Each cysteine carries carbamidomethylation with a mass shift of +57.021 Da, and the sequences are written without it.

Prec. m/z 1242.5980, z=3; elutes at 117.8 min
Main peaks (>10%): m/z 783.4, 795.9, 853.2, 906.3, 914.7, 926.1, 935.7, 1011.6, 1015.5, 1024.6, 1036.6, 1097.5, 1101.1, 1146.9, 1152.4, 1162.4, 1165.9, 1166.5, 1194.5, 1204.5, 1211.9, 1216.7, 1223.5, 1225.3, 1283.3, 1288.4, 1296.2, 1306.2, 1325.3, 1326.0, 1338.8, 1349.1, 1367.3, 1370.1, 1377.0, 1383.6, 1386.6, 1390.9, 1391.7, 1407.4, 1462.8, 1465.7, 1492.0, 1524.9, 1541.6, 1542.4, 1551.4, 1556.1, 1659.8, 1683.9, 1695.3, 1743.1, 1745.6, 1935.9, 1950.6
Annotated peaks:
ion	m/z
y9	914.7
y13	1338.8
y16 2+	783.4
y19 2+	926.1
y26 2+	1283.3
y28 2+	1383.6
b18 2+	1024.6
b21 2+	1166.5
b22 2+	1194.5
b23 2+	1223.5
b25 2+	1325.3
b29 2+	1556.1
b32 2+	1683.9
b18-H2O 2+	1015.5
Proposed peptide: MWGWLWTEAGAQSELETALGIGGFGYPAMAAINAR [weak]
Neutral mass: 3724.772 Da

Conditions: The sample derives from Homo sapiens. The sample: strain: PC-3; material: cells; health: lung adenocarcinoma. Proteolysis was carried out with trypsin. Fragment spectra were generated by CID and measured on LTQ Orbitrap. Fragment masses are of low resolution, good to about 0.5 m/z.